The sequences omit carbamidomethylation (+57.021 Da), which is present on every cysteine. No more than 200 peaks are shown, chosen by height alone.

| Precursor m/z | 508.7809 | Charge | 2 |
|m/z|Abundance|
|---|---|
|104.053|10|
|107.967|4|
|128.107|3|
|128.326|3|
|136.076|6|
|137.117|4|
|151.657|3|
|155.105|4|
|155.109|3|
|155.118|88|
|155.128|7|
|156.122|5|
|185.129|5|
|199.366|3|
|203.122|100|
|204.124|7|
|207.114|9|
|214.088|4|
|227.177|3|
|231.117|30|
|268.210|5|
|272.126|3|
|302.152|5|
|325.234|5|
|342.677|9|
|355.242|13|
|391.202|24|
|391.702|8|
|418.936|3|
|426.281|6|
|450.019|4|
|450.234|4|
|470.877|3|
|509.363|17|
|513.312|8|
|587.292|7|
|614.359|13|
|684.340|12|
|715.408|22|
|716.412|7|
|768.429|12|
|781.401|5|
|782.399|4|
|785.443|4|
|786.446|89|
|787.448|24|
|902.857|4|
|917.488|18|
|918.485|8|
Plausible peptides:
#1 VMATTSASLK(+8) 99%
Modifications: a heavy SILAC label on K10 | Error: +0.9 ppm | Cleavages seen: 9 of 9 | Residues the ladder does not order: none
Explained peaks:
* 155.128 = y1
* 268.210 = y2
* 355.242 = y3
* 426.281 = y4
* 513.312 = y5
* 614.359 = y6
* 715.408 = y7
* 786.446 = y8
* 917.488 = y9
* 231.117 = b2
* 302.152 = b3
* 137.117 = y1-H2O
* 768.429 = y8-H2O
* 450.234 = y9-H2O^2+
* 203.122 = a2
* 104.053 = imm(M)
* 204.124 = a2 iso1
* 716.412 = y7 iso1
* 787.448 = y8 iso1
* 918.485 = y9 iso1

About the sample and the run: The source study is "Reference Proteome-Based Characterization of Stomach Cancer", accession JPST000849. The sample is from Homo sapiens. Enzyme: trypsin. For these measurements the instrument was Q Exactive and fragmentation was done by HCD.